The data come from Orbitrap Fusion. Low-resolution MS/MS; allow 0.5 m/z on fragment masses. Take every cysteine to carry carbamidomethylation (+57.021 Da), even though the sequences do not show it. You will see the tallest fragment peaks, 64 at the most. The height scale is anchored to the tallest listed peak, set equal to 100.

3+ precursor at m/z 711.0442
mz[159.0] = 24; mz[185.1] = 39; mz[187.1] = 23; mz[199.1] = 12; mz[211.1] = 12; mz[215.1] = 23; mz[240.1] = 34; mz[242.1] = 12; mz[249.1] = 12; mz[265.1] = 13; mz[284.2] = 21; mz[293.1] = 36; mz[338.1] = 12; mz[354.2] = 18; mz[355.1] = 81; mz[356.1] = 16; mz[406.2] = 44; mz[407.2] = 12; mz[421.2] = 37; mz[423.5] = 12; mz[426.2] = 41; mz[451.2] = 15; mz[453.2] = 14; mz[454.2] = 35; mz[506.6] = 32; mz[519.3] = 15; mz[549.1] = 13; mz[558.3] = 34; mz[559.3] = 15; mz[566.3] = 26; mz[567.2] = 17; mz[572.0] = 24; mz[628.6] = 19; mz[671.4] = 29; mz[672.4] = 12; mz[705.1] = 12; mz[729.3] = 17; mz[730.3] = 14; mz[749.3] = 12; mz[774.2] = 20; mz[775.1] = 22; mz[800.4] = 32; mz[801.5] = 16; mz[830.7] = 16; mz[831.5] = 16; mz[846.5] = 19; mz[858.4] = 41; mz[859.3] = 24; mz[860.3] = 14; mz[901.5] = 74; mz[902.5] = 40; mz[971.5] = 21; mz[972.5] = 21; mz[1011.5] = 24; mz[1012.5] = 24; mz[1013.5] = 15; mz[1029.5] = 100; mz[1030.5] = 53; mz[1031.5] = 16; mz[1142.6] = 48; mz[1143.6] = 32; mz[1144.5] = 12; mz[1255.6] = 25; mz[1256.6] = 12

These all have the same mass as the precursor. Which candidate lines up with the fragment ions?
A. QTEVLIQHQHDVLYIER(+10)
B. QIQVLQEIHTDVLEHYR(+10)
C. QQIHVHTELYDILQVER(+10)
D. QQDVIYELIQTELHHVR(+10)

Best fit: D
Matched b and y ions stand at 1 for A, 4 for B, 2 for C and 16 for D.

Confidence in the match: firm
Assignments:
185.1,y1
211.1,y3 2+
240.1,b2-NH3
284.2,y2
354.2,b3-H2O
355.1,b3-NH3
356.1,b3-NH3 isotope
421.2,y3
451.2,y7 2+
453.2,b4-H2O
454.2,b4-NH3
558.3,y4
559.3,y4 isotope
566.3,b5-H2O
572.0,y9 2+
628.6,y10 2+
671.4,y5
672.4,y5 isotope
705.1,prec-H2O 3+
729.3,b6-H2O
800.4,y6
801.5,y6 isotope
858.4,b7-H2O
859.3,b7-H2O isotope
901.5,y7
902.5,y7 isotope
1011.5,y8-H2O
1012.5,y8-NH3
1013.5,y8-NH3 isotope
1029.5,y8
1030.5,y8 isotope
1142.6,y9
1143.6,y9 isotope
1255.6,y10
1256.6,y10 isotope